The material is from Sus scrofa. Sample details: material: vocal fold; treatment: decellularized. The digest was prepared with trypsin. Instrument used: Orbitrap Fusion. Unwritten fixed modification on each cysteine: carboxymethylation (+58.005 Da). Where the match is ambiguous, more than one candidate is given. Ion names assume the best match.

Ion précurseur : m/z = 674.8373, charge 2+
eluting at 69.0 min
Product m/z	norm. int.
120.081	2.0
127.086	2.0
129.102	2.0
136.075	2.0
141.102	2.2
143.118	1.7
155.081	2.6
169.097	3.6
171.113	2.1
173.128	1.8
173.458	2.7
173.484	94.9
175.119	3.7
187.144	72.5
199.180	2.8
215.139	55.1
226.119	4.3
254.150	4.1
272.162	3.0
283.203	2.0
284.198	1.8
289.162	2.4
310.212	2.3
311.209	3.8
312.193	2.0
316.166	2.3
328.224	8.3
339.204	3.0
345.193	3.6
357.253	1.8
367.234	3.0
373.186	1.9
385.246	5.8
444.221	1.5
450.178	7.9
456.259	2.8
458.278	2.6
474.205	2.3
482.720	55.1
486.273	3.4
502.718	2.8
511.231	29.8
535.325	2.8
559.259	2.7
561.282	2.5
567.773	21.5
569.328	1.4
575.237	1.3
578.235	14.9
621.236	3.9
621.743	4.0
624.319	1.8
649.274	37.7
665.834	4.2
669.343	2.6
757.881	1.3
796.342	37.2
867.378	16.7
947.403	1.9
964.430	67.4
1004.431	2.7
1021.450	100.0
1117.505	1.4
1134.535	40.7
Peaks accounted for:
175.119 y1
289.162 y2
450.178 y3
578.235 y4
649.274 y5
796.342 y6
867.378 y7
964.430 y8
482.720 y8(2+)
1021.450 y9
511.231 y9(2+)
1134.535 y10
567.773 y10(2+)
624.319 y11(2+)
215.139 b2
328.224 b3
385.246 b4
947.403 y8-17
474.205 y8-17(2+)
1004.431 y9-17
502.718 y9-17(2+)
1117.505 y10-17
559.259 y10-17(2+)
310.212 b3-18
367.234 b4-18
535.325 b6-18
187.144 a2
357.253 a4
665.834 parent-18(2+)
127.086 int(GP-28)
141.102 int(PA-28)
143.118 int(LG-28)
155.081 int(GP)
169.097 int(PA)
171.113 int(LG)
226.119 int(GPA)
284.198 int(LLG)
316.166 int(PAF)
339.204 int(LGPA)
373.186 int(GPAF)
120.081 immonium F
Call: TLLGPAFAQCNR 99%
Modified residues: only the fixed ones; Monoisotopic mass: 1347.6605 Da; Precursor error: -0.4 ppm; Share of listed intensity explained: 81%; Cleavages seen: 11 of 11; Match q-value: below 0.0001; Source protein: Mucin 5B, oligomeric mucus/gel-forming (MUC5B, A0A8W4FBP7); Taxon: Sus scrofa; Measured neutral mass: 1347.660 Da; Residues whose order the peaks leave open: none